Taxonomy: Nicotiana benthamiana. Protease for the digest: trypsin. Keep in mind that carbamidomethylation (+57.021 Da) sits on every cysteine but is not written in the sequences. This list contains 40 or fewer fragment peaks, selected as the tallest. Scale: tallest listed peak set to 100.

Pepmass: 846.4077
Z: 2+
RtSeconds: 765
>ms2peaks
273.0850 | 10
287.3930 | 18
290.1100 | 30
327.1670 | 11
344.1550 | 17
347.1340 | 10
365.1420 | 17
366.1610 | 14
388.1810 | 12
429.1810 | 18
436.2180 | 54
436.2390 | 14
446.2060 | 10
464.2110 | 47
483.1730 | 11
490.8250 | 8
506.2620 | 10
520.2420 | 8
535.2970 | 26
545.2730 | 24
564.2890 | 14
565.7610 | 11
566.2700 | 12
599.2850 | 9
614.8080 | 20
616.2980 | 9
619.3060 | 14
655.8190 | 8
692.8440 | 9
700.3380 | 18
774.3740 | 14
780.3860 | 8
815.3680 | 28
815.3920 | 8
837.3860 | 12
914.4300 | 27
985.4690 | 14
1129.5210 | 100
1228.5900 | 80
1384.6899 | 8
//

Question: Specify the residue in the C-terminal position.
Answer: R (arginine).

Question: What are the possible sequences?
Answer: {"GSYGVVGSAVDTHTGER": "99%"}

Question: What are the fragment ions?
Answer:
- 290.1100: b3-H2O
- 344.1550: y3-NH3
- 347.1340: b4-H2O
- 365.1420: b4
- 436.2180: a5
- 446.2060: b5-H2O
- 464.2110: b5
- 545.2730: b6-H2O
- 599.2850: y5
- 614.8080: y12^2+
- 655.8190: y13-NH3^2+
- 692.8440: y14^2+
- 700.3380: y6
- 774.3740: y15^2+
- 815.3680: y7
- 837.3860: p-H2O^2+
- 914.4300: y8
- 985.4690: y9
- 1129.5210: y11
- 1228.5900: y12
- 1384.6899: y14

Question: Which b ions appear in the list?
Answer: b4 and b5.

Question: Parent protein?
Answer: mitogen-activated protein kinase (LOC104245724, A0A1U7Y6D2, Nicotiana sylvestris), residues 111 to 127 (not unique: other genes encoding it, 1).